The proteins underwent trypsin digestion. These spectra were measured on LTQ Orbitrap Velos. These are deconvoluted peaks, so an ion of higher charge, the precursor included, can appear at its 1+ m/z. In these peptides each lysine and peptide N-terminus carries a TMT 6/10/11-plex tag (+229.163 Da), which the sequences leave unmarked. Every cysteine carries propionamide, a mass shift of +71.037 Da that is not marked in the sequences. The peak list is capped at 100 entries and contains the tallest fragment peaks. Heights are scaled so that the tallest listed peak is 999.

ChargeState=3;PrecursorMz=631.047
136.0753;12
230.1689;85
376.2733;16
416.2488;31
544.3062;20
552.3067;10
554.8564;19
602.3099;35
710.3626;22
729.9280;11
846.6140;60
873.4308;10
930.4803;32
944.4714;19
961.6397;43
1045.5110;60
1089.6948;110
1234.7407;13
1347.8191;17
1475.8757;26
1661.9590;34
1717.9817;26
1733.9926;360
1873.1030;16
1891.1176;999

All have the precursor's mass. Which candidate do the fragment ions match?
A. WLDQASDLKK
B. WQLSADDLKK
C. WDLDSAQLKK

Answer B: WQLSADDLKK. Matched b and y ion counts: 7 for A, 10 for B and 5 for C.

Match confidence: 99%
Peak annotations: [(230.1689, "whole tag"), (376.2733, "y1"), (416.2488, "b1"), (544.3062, "b2"), (729.9280, "y9-NH3 2+"), (846.6140, "y3"), (930.4803, "b6"), (961.6397, "y4"), (1045.5110, "b7"), (1234.7407, "y7"), (1347.8191, "y8"), (1475.8757, "y9"), (1891.1176, "prec")]